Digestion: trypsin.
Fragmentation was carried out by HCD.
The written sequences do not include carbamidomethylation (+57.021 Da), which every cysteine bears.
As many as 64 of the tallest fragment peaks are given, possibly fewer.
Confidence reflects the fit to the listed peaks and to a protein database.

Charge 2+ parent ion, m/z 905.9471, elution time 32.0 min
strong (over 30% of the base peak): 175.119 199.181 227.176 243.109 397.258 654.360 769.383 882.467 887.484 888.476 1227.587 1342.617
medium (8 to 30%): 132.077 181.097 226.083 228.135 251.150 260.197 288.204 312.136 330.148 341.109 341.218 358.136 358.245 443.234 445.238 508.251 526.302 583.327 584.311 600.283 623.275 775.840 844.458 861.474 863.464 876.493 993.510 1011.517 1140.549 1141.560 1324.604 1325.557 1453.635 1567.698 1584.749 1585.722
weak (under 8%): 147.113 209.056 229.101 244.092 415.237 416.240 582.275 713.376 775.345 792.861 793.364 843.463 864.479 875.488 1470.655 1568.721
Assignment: LINQDSEELDAGEHLK - very high, 99%
Modifications: none; Monoisotopic mass: 1809.8745 Da; Explained intensity: 53%; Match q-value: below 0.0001; Observed mass: 1809.880 Da; Residues the ladder does not order: none
Labelled peaks: {"a(2)+": 199.181, "y(6)+": 654.360, "y(12)+": 1342.617, "y(11)+": 1227.587, "y(7)+": 769.383, "internal NQ": 243.109, "y(3)+": 397.258, "y(8)+": 882.467, "b(2)+": 227.176, "y(9)+": 1011.517, "y(5)+": 583.327, "internal NQD": 358.136, "y(10)+ M+1": 1141.560, "y(2)+": 260.197, "internal HL": 251.150, "b(5)+": 584.311, "b(3)+": 341.218, "y(10)+": 1140.549, "y(13)-NH3+": 1453.635, "y(12)-H2O+": 1324.604, "y(4)+": 526.302, "y(14)-NH3+": 1567.698, "internal IN": 228.135, "y(9)-H2O+": 993.510, "y(14)++ M+1": 793.364, "y(14)++": 792.861, "y(13)+": 1470.655, "internal QD": 244.092, "y(1)+": 147.113}